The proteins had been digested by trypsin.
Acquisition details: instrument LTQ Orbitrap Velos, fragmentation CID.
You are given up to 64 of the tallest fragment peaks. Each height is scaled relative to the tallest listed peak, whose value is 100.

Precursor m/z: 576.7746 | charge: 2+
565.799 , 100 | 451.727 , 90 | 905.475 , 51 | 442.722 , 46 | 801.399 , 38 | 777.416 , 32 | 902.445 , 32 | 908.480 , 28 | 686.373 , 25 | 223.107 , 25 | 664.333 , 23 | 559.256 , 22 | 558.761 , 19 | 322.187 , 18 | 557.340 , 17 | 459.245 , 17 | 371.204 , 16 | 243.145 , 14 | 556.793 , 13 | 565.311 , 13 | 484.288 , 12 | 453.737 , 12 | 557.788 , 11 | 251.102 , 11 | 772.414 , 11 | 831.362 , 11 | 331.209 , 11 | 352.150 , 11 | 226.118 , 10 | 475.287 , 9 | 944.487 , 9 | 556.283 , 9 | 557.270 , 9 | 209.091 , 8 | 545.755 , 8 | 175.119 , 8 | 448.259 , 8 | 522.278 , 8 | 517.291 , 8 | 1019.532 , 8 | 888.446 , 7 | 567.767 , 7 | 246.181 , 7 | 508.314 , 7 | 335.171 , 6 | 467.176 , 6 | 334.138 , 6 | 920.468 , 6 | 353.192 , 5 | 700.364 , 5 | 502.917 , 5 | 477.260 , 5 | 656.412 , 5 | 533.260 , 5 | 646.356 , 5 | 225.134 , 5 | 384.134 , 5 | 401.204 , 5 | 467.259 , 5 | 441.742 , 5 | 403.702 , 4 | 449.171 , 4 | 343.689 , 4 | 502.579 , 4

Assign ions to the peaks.
y1 = 175.119, y2 = 322.187, y3 = 459.245, y5 = 686.373, y5 2+ = 343.689, y6 = 801.399, y6 2+ = 401.204, y7 = 902.445, y7 2+ = 451.727, y8 2+ = 533.260, b2 = 251.102, b3 = 352.150, b4 = 467.176, b7 = 831.362, y7-H2O 2+ = 442.722, b3-H2O = 334.138, b4-H2O = 449.171, a2 = 223.107, p-H2O 2+ = 567.767

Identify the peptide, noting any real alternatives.
SYTN[Deamidated]NIHFR
Reliability: very high, 99%

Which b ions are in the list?
b2, b3, b4 and b7.

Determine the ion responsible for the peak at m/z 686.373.
mz=686.373; ion=y5; description=the last 5 residues (NIHFR), charge 1+